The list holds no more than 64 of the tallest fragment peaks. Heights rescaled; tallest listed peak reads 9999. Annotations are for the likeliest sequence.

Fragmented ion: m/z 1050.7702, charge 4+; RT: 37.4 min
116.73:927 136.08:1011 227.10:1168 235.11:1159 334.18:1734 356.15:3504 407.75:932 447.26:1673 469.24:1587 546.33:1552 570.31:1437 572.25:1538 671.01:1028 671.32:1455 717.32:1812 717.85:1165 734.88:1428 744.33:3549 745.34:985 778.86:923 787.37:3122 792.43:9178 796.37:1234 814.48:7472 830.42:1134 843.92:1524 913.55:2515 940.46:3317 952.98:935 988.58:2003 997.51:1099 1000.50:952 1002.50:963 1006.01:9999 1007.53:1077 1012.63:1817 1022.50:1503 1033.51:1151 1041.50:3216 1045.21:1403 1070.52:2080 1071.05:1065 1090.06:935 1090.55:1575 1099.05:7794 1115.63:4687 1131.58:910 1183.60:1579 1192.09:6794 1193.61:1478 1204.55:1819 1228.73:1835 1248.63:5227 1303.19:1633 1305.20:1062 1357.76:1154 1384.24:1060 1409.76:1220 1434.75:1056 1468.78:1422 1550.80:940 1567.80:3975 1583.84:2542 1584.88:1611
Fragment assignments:
mz,ion
1006.01,y18^2
1099.05,y20^2
1192.09,y21^2
1248.63,y22^2
744.33,b7
940.46,b9
1041.50,b10
787.37,b15-H2O^2
1070.52,y19^2
1204.55,b11
843.92,b16-H2O^2
1022.50,b19-NH3^2
570.31,y5
796.37,b15^2
1409.76,y12-NH3
227.10,EP internal
997.51,y18-NH3^2
671.01,y18^3
136.08,immonium Y
1002.50,b18^2
Sequences that fit:
  SVDRNGDPVTYQTGTIIWGEPGTNSQHAFFQLIHQGTK - 0.90
Theoretical neutral mass: 4199.0461 Da; Precursor mass error: +1.3 ppm; Share of listed intensity explained: 42%; Cleavages seen: 11 of 37; Order taken from the database: S1-D7, P8-V9, Q12-T15, P21-I33, H34-K38

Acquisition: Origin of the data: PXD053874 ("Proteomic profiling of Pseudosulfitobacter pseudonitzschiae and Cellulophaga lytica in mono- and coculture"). Organisms in this study: Cellulophaga lytica and Pseudosulfitobacter pseudonitzschiae. The sample: material: cells from agar colonies; medium: RMAR agar (1.2% agar). Proteolytic enzyme: trypsin. Which instrument and fragmentation? Orbitrap Exploris 480 and HCD.